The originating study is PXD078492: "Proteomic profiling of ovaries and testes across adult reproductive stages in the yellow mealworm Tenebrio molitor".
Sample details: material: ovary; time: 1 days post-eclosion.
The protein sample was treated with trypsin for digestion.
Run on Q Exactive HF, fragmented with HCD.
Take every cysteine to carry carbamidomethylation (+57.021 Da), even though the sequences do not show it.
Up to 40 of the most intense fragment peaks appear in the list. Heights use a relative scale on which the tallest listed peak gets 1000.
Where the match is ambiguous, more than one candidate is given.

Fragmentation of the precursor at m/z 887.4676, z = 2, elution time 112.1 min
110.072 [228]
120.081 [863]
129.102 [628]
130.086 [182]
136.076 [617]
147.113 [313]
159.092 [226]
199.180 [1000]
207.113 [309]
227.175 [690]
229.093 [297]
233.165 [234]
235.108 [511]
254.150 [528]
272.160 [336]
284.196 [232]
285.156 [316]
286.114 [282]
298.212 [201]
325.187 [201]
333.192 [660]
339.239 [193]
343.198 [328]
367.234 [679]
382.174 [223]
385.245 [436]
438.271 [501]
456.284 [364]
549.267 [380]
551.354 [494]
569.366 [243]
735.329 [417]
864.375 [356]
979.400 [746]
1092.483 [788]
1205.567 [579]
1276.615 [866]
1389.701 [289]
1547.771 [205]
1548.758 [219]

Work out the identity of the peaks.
{"y(1) +K": 147.113, "y(2) +W": 333.192, "y(4) +TD": 549.267, "y(6) +GE": 735.329, "y(7) +E": 864.375, "y(8) +D": 979.400, "y(9) +I": 1092.483, "y(10) +L": 1205.567, "y(11) +A": 1276.615, "y(12) +I": 1389.701, "y(14) +GT": 1547.771, "b(2) +IL": 227.175, "b(3) +G": 284.196, "b(4) +T": 385.245, "b(6) +IA": 569.366, "y(1)-H2O": 129.102, "y(1)-NH3": 130.086, "b(4)-H2O": 367.234, "b(6)-H2O": 551.354, "a(2)": 199.180, "internal-LGT-H2O": 254.150, "internal-LGT": 272.160, "internal-IAL": 298.212, "internal-GTIA": 343.198, "W immonium": 159.092}

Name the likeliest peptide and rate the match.
ILGTIALIDEGETDWK
Assignment confidence: 99%

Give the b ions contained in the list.
b2, b3, b4 and b6.